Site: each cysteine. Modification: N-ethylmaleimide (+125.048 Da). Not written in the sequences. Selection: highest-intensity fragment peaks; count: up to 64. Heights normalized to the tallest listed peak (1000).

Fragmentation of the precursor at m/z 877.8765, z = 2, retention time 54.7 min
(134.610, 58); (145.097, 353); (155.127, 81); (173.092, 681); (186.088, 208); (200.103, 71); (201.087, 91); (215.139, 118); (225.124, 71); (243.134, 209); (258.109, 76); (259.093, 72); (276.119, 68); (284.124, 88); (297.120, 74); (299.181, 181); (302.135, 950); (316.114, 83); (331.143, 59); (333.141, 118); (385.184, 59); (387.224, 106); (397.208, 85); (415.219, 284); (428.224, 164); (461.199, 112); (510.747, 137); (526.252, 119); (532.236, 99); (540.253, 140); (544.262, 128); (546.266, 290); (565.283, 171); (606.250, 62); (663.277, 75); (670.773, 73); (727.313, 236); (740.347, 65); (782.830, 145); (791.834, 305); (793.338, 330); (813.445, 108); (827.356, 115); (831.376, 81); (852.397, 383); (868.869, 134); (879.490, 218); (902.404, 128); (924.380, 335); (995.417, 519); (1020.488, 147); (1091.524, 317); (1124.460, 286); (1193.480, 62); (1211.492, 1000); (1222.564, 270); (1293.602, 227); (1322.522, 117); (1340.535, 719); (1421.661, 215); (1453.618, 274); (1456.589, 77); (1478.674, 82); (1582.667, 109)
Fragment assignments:
155.13,y1
299.18,y3
428.22,y4
565.28,y5
793.34,y6
924.38,y7
995.42,y8
1124.46,y9
1211.49,y10
606.25,y10²⁺
1340.54,y11
670.77,y11²⁺
1453.62,y12
727.31,y12²⁺
1582.67,y13
791.83,y13²⁺
827.36,y14²⁺
173.09,b2
302.14,b3
415.22,b4
544.26,b5
831.38,b8
1193.48,y10-H2O
1322.52,y11-H2O
782.83,y13-H2O²⁺
284.12,b3-H2O
397.21,b4-H2O
526.25,b5-H2O
145.10,a2
387.22,a4
868.87,p-H2O²⁺
201.09,internal AE
215.14,internal EL-CO
225.12,internal EL-H2O
243.13,internal EL
Best candidate: TAELESEAMCHEGSK[+8.0142]
Confidence: 99%
Chemical formula: C64[13C]6H111N17[15N]2O29S2; Theoretical neutral mass: 1753.7379 Da; Explained intensity: 69%; Cleavages seen: 13 of 14; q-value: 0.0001; Source protein: Coronin (coro, A0A0B4KEJ7); Species: Drosophila melanogaster; Order not shown by the fragments: G13-S14

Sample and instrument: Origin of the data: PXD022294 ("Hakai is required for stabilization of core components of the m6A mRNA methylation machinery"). The origin of the sample is Drosophila melanogaster. Sample details: strain: S2R+; material: cells; silac mix: Hakai knockdown (heavy) vs lacZ control knockdown (light), forward. Proteolytic enzyme: trypsin. The spectra come from Q Exactive Plus, and fragmentation was by HCD.